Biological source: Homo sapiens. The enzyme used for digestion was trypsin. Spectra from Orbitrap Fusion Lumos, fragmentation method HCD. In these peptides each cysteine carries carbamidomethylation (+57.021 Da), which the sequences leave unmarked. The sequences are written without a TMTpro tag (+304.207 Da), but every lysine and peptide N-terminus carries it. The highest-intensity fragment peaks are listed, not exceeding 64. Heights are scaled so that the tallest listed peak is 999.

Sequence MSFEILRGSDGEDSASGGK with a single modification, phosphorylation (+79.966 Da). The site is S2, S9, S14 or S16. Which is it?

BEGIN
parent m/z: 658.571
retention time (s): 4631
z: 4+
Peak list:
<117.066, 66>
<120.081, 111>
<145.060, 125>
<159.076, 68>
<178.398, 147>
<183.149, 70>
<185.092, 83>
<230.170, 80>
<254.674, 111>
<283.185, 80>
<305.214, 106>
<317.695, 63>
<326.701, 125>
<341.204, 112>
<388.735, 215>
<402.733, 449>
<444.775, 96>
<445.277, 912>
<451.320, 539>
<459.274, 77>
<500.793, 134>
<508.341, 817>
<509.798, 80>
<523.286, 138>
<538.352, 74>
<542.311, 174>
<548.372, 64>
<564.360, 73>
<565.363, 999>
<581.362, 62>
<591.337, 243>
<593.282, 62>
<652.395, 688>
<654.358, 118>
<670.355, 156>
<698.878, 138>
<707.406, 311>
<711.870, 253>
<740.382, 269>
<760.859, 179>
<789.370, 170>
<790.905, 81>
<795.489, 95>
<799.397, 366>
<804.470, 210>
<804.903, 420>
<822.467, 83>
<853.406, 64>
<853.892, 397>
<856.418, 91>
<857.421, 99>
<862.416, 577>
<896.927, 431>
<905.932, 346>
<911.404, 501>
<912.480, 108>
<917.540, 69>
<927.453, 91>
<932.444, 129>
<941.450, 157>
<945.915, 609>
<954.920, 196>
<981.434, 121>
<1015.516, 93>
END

S9 fits b10^2 at 760.859, b12^2 at 853.892 and b13^2 at 911.404; the alternative, S14, fails to. Ion evidence (b7^2 at 591.337, b3 at 670.355 and b4 at 799.397) fits S9, not S2. Putting the modification on S9 matches y4 at 652.395, b12^2 at 853.892 and b13^2 at 911.404; putting it on S16 does not. It sits on S9: MSFEILRGS[+79.9663]DGEDSASGGK.

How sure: confident, 99%
Peak assignments:
451.320,y1
508.341,y2
254.674,y2^2
565.363,y3
283.185,y3^2
652.395,y4
326.701,y4^2
523.286,b2
670.355,b3
799.397,b4
912.480,b5
591.337,b7^2
760.859,b10^2
789.370,b11^2
853.892,b12^2
911.404,b13^2
954.920,b14^2
317.695,y4-18^2
654.358,b9-98^2
711.870,b10-98^2
740.382,b11-98^2
804.903,b12-98^2
862.416,b13-98^2
905.932,b14-98^2
945.915,b14-18^2
941.450,b15-98^2
981.434,b15-18^2
117.066,internal SG-28
145.060,internal SG
159.076,internal SA
120.081,imm F
305.214,tag ion